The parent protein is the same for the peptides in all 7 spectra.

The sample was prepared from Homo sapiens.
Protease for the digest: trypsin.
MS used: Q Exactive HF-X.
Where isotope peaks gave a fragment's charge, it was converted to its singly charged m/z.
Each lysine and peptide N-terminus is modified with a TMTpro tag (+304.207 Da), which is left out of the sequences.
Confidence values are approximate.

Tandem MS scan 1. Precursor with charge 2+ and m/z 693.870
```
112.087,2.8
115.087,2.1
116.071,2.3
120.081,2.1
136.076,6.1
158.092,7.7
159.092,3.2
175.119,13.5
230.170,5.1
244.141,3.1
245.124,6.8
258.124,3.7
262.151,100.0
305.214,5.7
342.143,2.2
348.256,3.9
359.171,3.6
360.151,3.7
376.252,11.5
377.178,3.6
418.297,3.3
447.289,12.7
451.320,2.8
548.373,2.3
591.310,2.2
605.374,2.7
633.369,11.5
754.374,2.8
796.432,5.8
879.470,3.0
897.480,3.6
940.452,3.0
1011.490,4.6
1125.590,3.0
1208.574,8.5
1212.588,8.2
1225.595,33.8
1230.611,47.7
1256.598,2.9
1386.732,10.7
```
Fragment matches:
- 112.087: imm. R-NH3
- 136.076: imm. Y
- 158.092: y(1)-NH3
- 159.092: imm. W
- 175.119: y(1)
- 244.141: y(2)-H2O
- 245.124: y(2)-NH3
- 258.124: AW internal
- 262.151: y(2)
- 305.214: whole tag
- 348.256: a(1)
- 359.171: y(3)-H2O
- 360.151: y(3)-NH3
- 376.252: b(1)
- 377.178: y(3)
- 447.289: b(2)
- 591.310: y(5)
- 605.374: a(3)
- 633.369: b(3)
- 754.374: y(6)
- 796.432: b(4)
- 879.470: b(5)-H2O
- 897.480: b(5)
- 940.452: y(7)
- 1011.490: y(8)
- 1125.590: b(7)
- 1386.732: parent
Rank 1: AAWYTIDSR
Confidence in the match: very high
Lower-ranked matches: nothing close

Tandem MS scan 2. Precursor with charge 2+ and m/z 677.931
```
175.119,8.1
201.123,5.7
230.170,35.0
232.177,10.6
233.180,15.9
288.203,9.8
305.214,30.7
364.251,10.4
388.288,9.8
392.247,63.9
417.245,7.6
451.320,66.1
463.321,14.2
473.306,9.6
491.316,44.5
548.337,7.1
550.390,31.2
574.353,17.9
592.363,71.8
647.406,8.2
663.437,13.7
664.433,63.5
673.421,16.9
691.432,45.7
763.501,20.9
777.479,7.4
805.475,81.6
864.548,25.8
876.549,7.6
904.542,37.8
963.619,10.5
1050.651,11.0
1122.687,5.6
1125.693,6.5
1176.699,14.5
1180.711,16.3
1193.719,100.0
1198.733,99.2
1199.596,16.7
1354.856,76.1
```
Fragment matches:
- 201.123: VT internal
- 305.214: whole tag
- 364.251: a(1)
- 392.247: b(1)
- 451.320: y(1)
- 463.321: a(2)
- 473.306: b(2)-H2O
- 491.316: b(2)
- 550.390: y(2)
- 574.353: b(3)-H2O
- 592.363: b(3)
- 647.406: y(3)-NH3
- 663.437: a(4)
- 664.433: y(3)
- 673.421: b(4)-H2O
- 691.432: b(4)
- 763.501: y(4)
- 777.479: a(5)
- 805.475: b(5)
- 864.548: y(5)
- 876.549: a(6)
- 904.542: b(6)
- 963.619: y(6)
- 1354.856: parent
Rank 1: SVTVNVK
Confidence in the match: very high
Lower-ranked matches: nothing close

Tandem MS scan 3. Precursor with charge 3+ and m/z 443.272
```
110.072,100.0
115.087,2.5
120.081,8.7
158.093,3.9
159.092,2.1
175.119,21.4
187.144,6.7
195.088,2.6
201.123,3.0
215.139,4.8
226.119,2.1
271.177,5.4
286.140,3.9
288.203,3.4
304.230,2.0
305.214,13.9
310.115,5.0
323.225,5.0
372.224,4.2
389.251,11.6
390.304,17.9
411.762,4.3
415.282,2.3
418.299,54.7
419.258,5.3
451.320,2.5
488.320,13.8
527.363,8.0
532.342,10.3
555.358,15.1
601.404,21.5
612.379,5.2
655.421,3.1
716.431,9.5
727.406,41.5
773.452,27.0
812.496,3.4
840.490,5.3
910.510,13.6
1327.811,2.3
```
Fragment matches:
- 110.072: imm. H
- 158.093: y(1)-NH3
- 175.119: y(1)
- 187.144: TI-CO internal
- 195.088: HG internal
- 201.123: VT internal
- 215.139: TI internal
- 271.177: y(2)-NH3
- 286.140: GDL internal
- 288.203: y(2)
- 305.214: whole tag
- 310.115: HGD internal
- 372.224: y(3)-NH3
- 389.251: y(3)
- 390.304: a(1)
- 418.299: b(1)
- 488.320: y(4)
- 527.363: a(2)
- 555.358: b(2)
- 601.404: y(5)
- 612.379: b(3)
- 716.431: y(6)
- 727.406: b(4)
- 773.452: y(7)
- 812.496: a(5)
- 840.490: b(5)
- 910.510: y(8)
- 1327.811: parent
Rank 1: LHGDLVTIR
Confidence in the match: very high
Lower-ranked matches: nothing close

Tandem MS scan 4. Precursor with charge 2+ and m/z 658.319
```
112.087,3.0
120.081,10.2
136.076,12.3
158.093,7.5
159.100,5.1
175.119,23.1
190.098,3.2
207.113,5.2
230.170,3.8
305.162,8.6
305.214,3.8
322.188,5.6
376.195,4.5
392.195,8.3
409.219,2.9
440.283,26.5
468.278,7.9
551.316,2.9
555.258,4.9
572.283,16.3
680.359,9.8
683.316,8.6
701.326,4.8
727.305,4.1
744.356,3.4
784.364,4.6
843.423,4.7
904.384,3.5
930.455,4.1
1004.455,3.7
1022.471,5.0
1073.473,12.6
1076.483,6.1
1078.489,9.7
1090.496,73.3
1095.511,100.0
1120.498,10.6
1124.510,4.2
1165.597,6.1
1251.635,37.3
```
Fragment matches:
- 112.087: imm. R-NH3
- 120.081: imm. F
- 136.076: imm. Y
- 158.093: y(1)-NH3
- 175.119: y(1)
- 305.162: y(2)-NH3
- 305.214: whole tag
- 322.188: y(2)
- 392.195: y(3)-NH3
- 409.219: y(3)
- 440.283: a(1)
- 468.278: b(1)
- 551.316: b(2)-CH4SO
- 555.258: y(4)-NH3
- 572.283: y(4)
- 680.359: b(3)-CH4SO
- 683.316: y(5)-H2O
- 701.326: y(5)
- 744.356: b(3)
- 784.364: y(6)-CH4SO
- 843.423: b(4)-CH4SO
- 930.455: b(5)-CH4SO
Rank 1: YM[Oxidation]EYSFR
Confidence in the match: very high
Lower-ranked matches: nothing close

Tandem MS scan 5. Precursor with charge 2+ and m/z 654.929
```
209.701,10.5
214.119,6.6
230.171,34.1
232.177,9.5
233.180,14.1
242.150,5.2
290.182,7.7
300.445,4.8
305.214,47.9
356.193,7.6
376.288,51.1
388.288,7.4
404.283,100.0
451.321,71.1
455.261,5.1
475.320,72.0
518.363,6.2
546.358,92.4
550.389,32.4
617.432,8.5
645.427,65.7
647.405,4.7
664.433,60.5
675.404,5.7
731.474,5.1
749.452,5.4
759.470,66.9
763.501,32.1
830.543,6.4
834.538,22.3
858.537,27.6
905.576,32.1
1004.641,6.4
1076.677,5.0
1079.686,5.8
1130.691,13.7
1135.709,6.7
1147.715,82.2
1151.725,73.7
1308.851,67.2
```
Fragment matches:
- 214.119: VN internal
- 242.150: AAV internal
- 305.214: whole tag
- 356.193: AAVN internal
- 376.288: a(1)
- 404.283: b(1)
- 451.321: y(1)
- 475.320: b(2)
- 518.363: a(3)
- 546.358: b(3)
- 550.389: y(2)
- 617.432: a(4)
- 645.427: b(4)
- 647.405: y(3)-NH3
- 664.433: y(3)
- 731.474: a(5)
- 759.470: b(5)
- 763.501: y(4)
- 830.543: a(6)
- 834.538: y(5)
- 858.537: b(6)
- 905.576: y(6)
- 1308.851: parent
Rank 1: VAAVNVK
Confidence in the match: very high
Lower-ranked matches: nothing close

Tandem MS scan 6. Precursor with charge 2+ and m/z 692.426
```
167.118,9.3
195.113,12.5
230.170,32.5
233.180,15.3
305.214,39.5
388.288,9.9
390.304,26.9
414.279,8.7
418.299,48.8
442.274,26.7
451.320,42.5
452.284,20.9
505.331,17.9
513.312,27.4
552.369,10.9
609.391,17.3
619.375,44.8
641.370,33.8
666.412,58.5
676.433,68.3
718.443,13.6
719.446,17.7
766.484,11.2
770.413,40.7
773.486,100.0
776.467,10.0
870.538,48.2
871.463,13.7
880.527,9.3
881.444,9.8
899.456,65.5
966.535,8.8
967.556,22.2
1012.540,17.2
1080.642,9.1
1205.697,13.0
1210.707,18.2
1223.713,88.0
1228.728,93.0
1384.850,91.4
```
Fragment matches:
- 305.214: whole tag
- 390.304: a(1)
- 418.299: b(1)
- 451.320: y(1)
- 505.331: b(2)
- 552.369: y(2)
- 609.391: y(3)
- 619.375: b(3)
- 666.412: y(4)
- 718.443: b(4)
Rank 1: LSNVGGTK
Confidence in the match: very high
Lower-ranked matches: nothing close

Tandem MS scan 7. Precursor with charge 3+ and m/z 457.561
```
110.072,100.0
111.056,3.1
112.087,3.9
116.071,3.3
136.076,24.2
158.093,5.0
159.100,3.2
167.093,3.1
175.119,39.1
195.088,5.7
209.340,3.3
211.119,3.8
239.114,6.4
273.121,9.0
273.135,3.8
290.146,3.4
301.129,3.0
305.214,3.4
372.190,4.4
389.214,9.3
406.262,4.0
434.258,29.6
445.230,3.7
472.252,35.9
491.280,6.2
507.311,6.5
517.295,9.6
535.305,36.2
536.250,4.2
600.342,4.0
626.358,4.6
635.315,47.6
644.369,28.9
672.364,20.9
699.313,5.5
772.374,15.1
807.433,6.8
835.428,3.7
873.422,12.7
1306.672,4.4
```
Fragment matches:
- 110.072: imm. H
- 112.087: imm. R-NH3
- 136.076: imm. Y
- 158.093: y(1)-NH3
- 175.119: y(1)
- 211.119: TH-CO internal
- 239.114: TH internal
- 273.121: y(2)-NH3
- 273.135: HY-CO internal
- 290.146: y(2)
- 301.129: HY internal
- 305.214: whole tag
- 372.190: y(3)-NH3
- 389.214: y(3)
- 406.262: a(1)
- 434.258: b(1)
- 472.252: y(4)-CH4SO
- 507.311: a(2)
- 517.295: b(2)-H2O
- 535.305: b(2)
- 536.250: y(4)
- 635.315: y(5)-CH4SO
- 644.369: a(3)
- 672.364: b(3)
- 699.313: y(5)
- 772.374: y(6)-CH4SO
- 807.433: a(4)
- 835.428: b(4)
- 873.422: y(7)-CH4SO
Rank 1: ETHYM[Oxidation]VDR
Confidence in the match: very high
Lower-ranked matches: nothing close

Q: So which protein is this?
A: Titin (TTN, Q8WZ42).